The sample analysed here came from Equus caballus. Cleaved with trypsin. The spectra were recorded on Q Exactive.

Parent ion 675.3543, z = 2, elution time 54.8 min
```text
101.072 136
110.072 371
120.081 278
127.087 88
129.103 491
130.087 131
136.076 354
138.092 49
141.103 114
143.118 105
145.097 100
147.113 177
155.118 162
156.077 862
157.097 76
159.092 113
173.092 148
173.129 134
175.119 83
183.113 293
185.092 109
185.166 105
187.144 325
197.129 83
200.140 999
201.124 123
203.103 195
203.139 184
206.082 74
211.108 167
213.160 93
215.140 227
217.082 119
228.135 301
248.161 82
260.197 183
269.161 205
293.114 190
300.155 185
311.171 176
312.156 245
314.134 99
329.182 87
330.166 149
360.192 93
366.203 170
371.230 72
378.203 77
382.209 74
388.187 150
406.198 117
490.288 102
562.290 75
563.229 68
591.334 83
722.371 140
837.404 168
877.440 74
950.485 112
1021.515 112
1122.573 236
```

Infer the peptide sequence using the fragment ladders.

Since the precursor at m/z 675.3543 has charge 2+, its neutral mass is 1348.694 Da.

y-ion series, C-terminus onward, starting at 19.018 (water plus a proton):
y1 147.113: +128.095 = K
y2 260.197: +113.084 = L/I
y4 490.288: +230.091 = possibly E + T, or M + V
y5 591.334: +101.046 = T
y6 722.371: +131.037 = M
y7 837.404: +115.033 = D
y8 950.485: +113.081 = L/I
y10 1122.573: +172.088 = possibly A + T
Whole peptide (MH+) minus the last y ion: 227.13 = possibly A + R, or L/I + N, or Q + V

Series: b; read from: N-terminus; start: a proton (1.007):
b2 228.135: +227.128 = possibly A + R, or L/I + N, or Q + V
b3 329.182: +101.047 = T

Between the cleavages of b 329.182 and y 950.485, by the precursor mass: 71.04 = A

Partial sequence: [227.128]TALDMT[230.091]LK. Leu and Ile weigh the same, so both are written L.

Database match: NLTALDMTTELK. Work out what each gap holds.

227.128: NL, 227.127 by calculation
230.091: TE, 230.090 by calculation
Total: 1348.691 Da calculated, 1348.694 Da from the precursor.

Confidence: very high
Peak annotations: 129.103 -> y1-H2O; 130.087 -> y1-NH3; 147.113 -> y1; 200.140 -> a2; 211.108 -> b2-NH3; 228.135 -> b2; 260.197 -> y2; 300.155 -> internal ALD; 311.171 -> b3-H2O; 312.156 -> b3-NH3; 329.182 -> b3; 371.230 -> y3-H2O; 382.209 -> b4-H2O; 490.288 -> y4; 591.334 -> y5; 722.371 -> y6; 837.404 -> y7; 950.485 -> y8; 1122.573 -> y10